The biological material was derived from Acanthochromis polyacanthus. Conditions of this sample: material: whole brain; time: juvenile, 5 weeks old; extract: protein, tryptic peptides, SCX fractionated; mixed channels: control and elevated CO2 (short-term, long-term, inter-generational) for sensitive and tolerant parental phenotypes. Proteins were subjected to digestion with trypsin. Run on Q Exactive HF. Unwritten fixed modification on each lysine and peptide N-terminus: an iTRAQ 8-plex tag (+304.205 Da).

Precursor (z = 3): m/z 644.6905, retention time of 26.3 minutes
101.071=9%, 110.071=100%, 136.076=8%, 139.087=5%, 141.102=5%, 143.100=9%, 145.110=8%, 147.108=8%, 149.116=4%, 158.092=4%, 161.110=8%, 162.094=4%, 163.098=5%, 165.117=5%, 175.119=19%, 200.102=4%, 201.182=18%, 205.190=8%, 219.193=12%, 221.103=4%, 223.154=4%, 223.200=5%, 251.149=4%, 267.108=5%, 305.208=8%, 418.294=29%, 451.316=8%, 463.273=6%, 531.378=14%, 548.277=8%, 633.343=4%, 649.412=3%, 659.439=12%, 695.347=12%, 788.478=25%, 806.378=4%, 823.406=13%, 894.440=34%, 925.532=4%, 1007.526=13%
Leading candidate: LIQEHLAQFAQSSR (99%)
Elemental formula: C78[13C]7H138N25[15N]O25; Precursor error: -1.8 ppm; Share of listed intensity explained: 70%; Bonds covered: 10 of 13; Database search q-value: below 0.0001; From protein: Protein SSUH2 homolog (A0A3Q1FD11); Position in protein: 297-310
Fragment ions: 101.071 (imm. Q), 110.071 (imm. H), 158.092 (y1-17), 175.119 (y1), 200.102 (internal AQ), 223.154 (internal HL-28), 251.149 (internal HL), 267.108 (internal EH), 418.294 (b1), 463.273 (b5^2+), 531.378 (b2), 548.277 (y5), 659.439 (b3), 695.347 (y6), 788.478 (b4), 806.378 (y7-17), 823.406 (y7), 894.440 (y8), 925.532 (b5), 1007.526 (y9)